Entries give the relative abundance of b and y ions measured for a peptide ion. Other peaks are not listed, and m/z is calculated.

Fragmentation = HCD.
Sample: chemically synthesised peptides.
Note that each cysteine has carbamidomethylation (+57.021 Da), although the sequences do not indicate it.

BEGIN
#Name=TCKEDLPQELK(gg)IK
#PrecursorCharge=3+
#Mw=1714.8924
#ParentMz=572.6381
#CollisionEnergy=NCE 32
           #    ProductMz       I(rel)          ion
---------------------------------------------------
           1      147.113          210           y1
           2      260.197          190           y2
           3      262.086          240           b2
           4      317.629          130         b5^2
           5      374.171          100         b6^2
           6      390.181           50           b3
           7      422.697           90         b7^2
           8      485.290         1000         y7^2
           9      486.726           50         b8^2
          10      502.335          550           y3
          11      519.223          130           b4
          12      551.248           70         b9^2
          13      615.419          690           y4
          14      634.250          530           b5
          15      727.914          100        y11^2
          16      744.461          990           y5
          17      747.334          910           b6
          18      807.930           40        y12^2
          19      844.387           50           b7
          20      872.520          440           y6
          21      969.573          330           y7
          22      972.445           40           b8
          23     1101.488           30           b9
END

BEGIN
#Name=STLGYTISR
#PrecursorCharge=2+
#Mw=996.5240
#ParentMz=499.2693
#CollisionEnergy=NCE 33
           #    ProductMz       I(rel)          ion
---------------------------------------------------
           1      175.119           40           y1
           2      189.087          160           b2
           3      262.151           40           y2
           4      320.177           20         y5^2
           5      359.193           20           b4
           6      375.235           70           y3
           7      405.229           20         y7^2
           8      476.283          240           y4
           9      639.346          230           y5
          10      696.367         1000           y6
          11      809.452          500           y7
END

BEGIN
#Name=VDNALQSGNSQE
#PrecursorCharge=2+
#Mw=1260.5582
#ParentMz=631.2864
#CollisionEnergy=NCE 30
           #    ProductMz       I(rel)          ion
---------------------------------------------------
           1      148.060          520           y1
           2      215.103          270           b2
           3      276.119          390           y2
           4      329.146          550           b3
           5      363.151          300           y3
           6      400.183         1000           b4
           7      513.267          620           b5
           8      621.247          600           y6
           9      641.325          490           b6
          10      749.306          260           y7
          11      862.390          150           y8
          12      899.422          130           b9
END

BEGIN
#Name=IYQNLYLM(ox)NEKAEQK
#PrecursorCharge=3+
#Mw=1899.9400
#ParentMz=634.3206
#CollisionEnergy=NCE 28
           #    ProductMz       I(rel)          ion
---------------------------------------------------
           1      147.113           70           y1
           2      275.171          120           y2
           3      277.155          340           b2
           4      404.214           40           y3
           5      405.213          110           b3
           6      423.719           20         y7^2
           7      475.251           90           y4
           8      497.237          120         y8^2
           9      519.256          110           b4
          10      553.779          270         y9^2
          11      632.340           60           b5
          12      635.311          620        y10^2
          13      691.853          280        y11^2
          14      732.389           30           y6
          15      748.874          860        y12^2
          16      749.374          640        b12^2
          17      795.404           80           b6
          18      812.904         1000        y13^2
          19      813.895          260        b13^2
          20      846.432          100           y7
          21      877.925           30        b14^2
          22      894.435          660        y14^2
          23      993.467          120           y8
          24     1106.551          120           y9
          25     1269.614           90          y10
          26     1382.698           20          y11
          27     1496.741           10          y12
END

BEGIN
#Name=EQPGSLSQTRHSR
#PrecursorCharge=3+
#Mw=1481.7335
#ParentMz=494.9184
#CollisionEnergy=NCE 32
           #    ProductMz       I(rel)          ion
---------------------------------------------------
           1      175.119           20           y1
           2      258.108           50           b2
           3      399.210           10           y3
           4      436.228           40         y7^2
           5      492.770           30         y8^2
           6      536.286           50         y9^2
           7      564.797          210        y10^2
           8      613.323         1000        y11^2
END

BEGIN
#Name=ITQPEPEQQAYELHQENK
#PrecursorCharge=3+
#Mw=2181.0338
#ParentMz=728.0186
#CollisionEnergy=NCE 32
           #    ProductMz       I(rel)          ion
---------------------------------------------------
           1      147.113          110           y1
           2      215.139           90           b2
           3      261.156          120           y2
           4      328.162           20         y5^2
           5      390.198           40           y3
           6      518.257          150           y4
           7      530.757           30         y8^2
           8      566.275           30         y9^2
           9      630.304           30        y10^2
          10      655.316          220           y5
          11      694.334           30        y11^2
          12      758.855           80        y12^2
          13      768.400          130           y6
          14      807.381         1000        y13^2
          15      897.442          140           y7
          16      920.429          620        y15^2
          17     1060.506          220           y8
          18     1131.543          180           y9
          19     1259.601          150          y10
          20     1613.755          110          y13
END